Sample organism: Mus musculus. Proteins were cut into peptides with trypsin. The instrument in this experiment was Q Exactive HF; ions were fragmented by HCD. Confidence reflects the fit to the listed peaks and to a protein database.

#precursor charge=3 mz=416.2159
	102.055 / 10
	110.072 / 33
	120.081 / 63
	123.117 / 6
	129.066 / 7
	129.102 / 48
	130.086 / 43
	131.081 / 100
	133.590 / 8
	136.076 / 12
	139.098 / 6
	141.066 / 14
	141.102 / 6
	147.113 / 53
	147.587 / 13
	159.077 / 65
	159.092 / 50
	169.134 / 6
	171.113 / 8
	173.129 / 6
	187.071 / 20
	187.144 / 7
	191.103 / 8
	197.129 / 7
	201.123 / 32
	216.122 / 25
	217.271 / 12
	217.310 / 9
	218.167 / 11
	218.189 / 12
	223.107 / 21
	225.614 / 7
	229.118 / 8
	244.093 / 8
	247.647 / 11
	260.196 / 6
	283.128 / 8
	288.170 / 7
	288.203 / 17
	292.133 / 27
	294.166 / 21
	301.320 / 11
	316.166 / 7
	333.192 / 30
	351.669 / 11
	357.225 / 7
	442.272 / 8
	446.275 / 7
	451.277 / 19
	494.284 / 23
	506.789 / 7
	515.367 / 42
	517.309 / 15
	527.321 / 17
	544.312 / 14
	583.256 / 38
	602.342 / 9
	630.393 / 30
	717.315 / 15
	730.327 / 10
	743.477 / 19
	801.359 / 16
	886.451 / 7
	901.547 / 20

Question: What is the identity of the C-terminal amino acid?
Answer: The residue is lysine (K).

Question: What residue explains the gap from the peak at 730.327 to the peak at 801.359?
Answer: That is a gap of 71.032, so it matches alanine (A) (residue mass 71.037).

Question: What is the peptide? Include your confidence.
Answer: RHSSDFALWK - 99%

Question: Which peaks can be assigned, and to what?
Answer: 110.07 Imm-H, 120.08 Imm-F, 129.10 y1-H2O, 130.09 y1-NH3, 147.11 y1, 147.59 b2(2+), 159.09 Imm-W, 191.10 b3(2+), 225.61 b4-H2O(2+), 283.13 b5-H2O(2+), 292.13 b5(2+), 294.17 b2, 316.17 y2-NH3, 333.19 y2, 446.28 y3, 517.31 y4, 583.26 b5, 730.33 b6, 801.36 b7
Probable second peptide in the scan: SAGEGTLDVRLK, charge 3, m/z 415.90; its peaks: 159.08 b2, 260.20 y2, 515.37 y4, 630.39 y5, 743.48 y6, 901.55 y8